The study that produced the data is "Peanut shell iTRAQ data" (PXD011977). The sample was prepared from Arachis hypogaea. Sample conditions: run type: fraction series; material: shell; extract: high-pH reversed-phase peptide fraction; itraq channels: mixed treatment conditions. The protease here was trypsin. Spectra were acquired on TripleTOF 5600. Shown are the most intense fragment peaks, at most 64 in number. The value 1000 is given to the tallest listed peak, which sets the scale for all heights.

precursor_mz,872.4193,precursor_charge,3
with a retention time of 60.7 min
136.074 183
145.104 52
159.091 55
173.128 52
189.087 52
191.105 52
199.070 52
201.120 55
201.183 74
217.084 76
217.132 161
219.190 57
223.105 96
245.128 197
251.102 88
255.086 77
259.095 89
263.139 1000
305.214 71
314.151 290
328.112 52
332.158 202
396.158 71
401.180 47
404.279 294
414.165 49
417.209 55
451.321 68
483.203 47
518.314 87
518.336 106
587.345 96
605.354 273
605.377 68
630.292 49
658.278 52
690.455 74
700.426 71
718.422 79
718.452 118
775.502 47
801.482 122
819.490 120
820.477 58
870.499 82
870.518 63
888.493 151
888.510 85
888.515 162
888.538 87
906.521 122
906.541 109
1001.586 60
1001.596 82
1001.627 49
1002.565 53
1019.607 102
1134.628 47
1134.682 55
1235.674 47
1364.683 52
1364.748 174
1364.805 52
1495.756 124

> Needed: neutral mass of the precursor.
Mass (neutral) 2614.236 Da, computed as (m/z − 1.00728) × 3.

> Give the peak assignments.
[(136.074, "immonium Y"), (189.087, "internal TS"), (199.070, "internal DT-H2O"), (217.084, "internal DT"), (245.128, "y2-H2O"), (251.102, "internal SY"), (263.139, "y2"), (305.214, "whole tag"), (314.151, "internal PFS-H2O"), (332.158, "internal PFS"), (396.158, "internal SYY-H2O"), (404.279, "b1"), (414.165, "internal SYY"), (587.345, "b3-H2O"), (605.354, "b3"), (700.426, "b4-H2O"), (718.452, "b4"), (801.482, "b5-H2O"), (819.490, "b5"), (888.510, "b6-H2O"), (906.521, "b6"), (1001.596, "b7-H2O"), (1002.565, "b7-NH3"), (1019.607, "b7"), (1134.628, "b8"), (1235.674, "b9"), (1495.756, "b11")]

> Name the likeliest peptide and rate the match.
(itraq8)-VNSLTSIDTEMPFSYYSLPF, 99%

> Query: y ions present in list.
y2.

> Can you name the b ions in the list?
b1, b3, b4, b5, b6, b7, b8, b9 and b11.

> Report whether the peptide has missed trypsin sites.
None.

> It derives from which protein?
Major facilitator superfamily (MFS) profile domain-containing protein (Ahy_B01g055239, A0A445AVP1), residues 44 to 63; number of other genes with the same peptide: 1.